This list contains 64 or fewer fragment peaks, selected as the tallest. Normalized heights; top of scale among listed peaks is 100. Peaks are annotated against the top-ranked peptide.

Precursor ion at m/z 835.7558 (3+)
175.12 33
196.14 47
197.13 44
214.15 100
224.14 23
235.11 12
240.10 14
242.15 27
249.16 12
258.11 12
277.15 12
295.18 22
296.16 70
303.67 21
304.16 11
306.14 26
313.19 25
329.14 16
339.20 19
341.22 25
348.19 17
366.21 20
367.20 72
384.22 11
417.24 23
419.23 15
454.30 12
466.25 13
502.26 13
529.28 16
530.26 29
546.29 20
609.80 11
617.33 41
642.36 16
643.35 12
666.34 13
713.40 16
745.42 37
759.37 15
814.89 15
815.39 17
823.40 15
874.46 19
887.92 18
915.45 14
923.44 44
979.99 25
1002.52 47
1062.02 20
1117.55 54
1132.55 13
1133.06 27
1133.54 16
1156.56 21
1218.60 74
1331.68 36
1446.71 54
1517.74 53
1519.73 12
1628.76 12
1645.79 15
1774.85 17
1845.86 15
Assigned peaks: 175.12: y1 +R; 304.16: y2 +E; 417.24: y3 +I; 546.29: y4 +E; 617.33: y5 +A; 745.42: y6 +K; 874.46: y7 +E; 1002.52: y8 +Q; 1117.55: y9 +D; 1218.60: y10 +T; 609.80: y10²⁺; 1331.68: y11 +L; 666.34: y11²⁺; 1446.71: y12 +D; 1517.74: y13 +A; 759.37: y13²⁺; 1645.79: y14 +Q; 823.40: y14²⁺; 1774.85: y15 +E; 887.92: y15²⁺; 1845.86: y16 +A; 923.44: y16²⁺; 979.99: y17²⁺ +L; 1132.55: y20²⁺ +AAY; 242.15: b2 +QI; 313.19: b3 +A; 384.22: b4 +A; 1628.76: y14-NH3; 814.89: y14-NH3²⁺; 224.14: b2-H2O; 295.18: b3-H2O; 296.16: b3-NH3; 366.21: b4-H2O; 367.20: b4-NH3; 529.28: b5-H2O; 530.26: b5-NH3; 642.36: b6-H2O; 643.35: b6-NH3; 713.40: b7-H2O; 1156.56: b11-H2O; 214.15: a2; 235.11: int(AY); 240.10: int(EQ-H2O); 249.16: int(YL-CO); 258.11: int(EQ); 277.15: int(YL); 306.14: int(AAY); 329.14: int(AEQ); 348.19: int(AYL); 419.23: int(IAAY); 815.39: y14-NH3²⁺ iso1; 1133.06: y20²⁺ iso1
Possible peptides:
- QIAAYLAEQADLTDQEKAEIER (confidence 99%)
Theoretical neutral mass: 2504.2395 Da
Precursor mass error: +2.4 ppm
Backbone bonds with an ion: 20 of 21
Source protein: Glycine--tRNA ligase beta subunit (glyS, Q8CWY5)
Position in protein: 366-387
Taxon: Streptococcus mutans
Neutral mass: 2504.246 Da
Order not shown by the fragments: Q1-I2

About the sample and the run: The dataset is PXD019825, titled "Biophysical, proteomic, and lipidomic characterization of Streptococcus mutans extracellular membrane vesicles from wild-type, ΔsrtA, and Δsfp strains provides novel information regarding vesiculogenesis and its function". In terms of species, the sample is from Streptococcus mutans serotype C. Conditions of this sample: material: cytoplasmic membrane; medium: Terleckyj defined medium; genotype: wild type. Proteolysis was carried out with trypsin. The instrument in this experiment was Q Exactive HF.